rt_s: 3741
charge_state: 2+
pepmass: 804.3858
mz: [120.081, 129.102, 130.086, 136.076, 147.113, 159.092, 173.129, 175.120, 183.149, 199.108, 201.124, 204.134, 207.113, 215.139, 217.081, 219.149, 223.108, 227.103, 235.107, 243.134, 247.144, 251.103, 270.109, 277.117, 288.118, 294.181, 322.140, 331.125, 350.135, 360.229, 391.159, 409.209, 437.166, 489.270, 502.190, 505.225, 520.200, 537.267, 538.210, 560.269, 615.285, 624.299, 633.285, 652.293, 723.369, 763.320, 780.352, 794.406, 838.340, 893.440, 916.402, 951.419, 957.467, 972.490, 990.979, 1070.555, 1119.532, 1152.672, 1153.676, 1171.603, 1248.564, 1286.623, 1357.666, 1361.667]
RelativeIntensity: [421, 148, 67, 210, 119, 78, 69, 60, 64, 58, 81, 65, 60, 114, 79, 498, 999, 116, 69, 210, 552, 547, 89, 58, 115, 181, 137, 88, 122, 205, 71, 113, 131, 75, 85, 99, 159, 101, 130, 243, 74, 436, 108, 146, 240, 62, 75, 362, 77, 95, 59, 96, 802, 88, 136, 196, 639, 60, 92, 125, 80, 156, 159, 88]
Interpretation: SYADTIYAVSQDFK, 0.99
Formula: C73H106N16O25
Intensity explained: 60%
Bonds covered: 12 of 13
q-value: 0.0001
Protein match: 3-hydroxyacyl-CoA dehydrogenase (PSYICH_LOCUS10169, A0A9P0D389)
Organism: Psylliodes chrysocephalus
Residues the ladder does not order: S1-Y2
Fragment assignments:
imm F 120.081
y1-H2O 129.102
y1-NH3 130.086
imm Y 136.076
y1 147.113
int YA-CO 207.113
int TI 215.139
int DT 217.081
a2 223.108
int YA 235.107
b2 251.103
int ADT-H2O 270.109
int ADT 288.118
y2 294.181
b3 322.140
int SQD 331.125
int YAD 350.135
int QDF 391.159
y3 409.209
b4 437.166
b5-H2O 520.200
y4 537.267
b5 538.210
y5 624.299
b6-H2O 633.285
y6 723.369
y7 794.406
y8 957.467
y9 1070.555
y10 1171.603
y11 1286.623
y12 1357.666

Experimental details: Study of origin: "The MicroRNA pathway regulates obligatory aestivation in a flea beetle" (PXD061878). The sample comes from Psylliodes chrysocephalus. Conditions of this sample: material: whole body, adult females (pool of 4). The peptides come from proteins digested with trypsin. Instrument used: Q Exactive. Fragmentation used: HCD.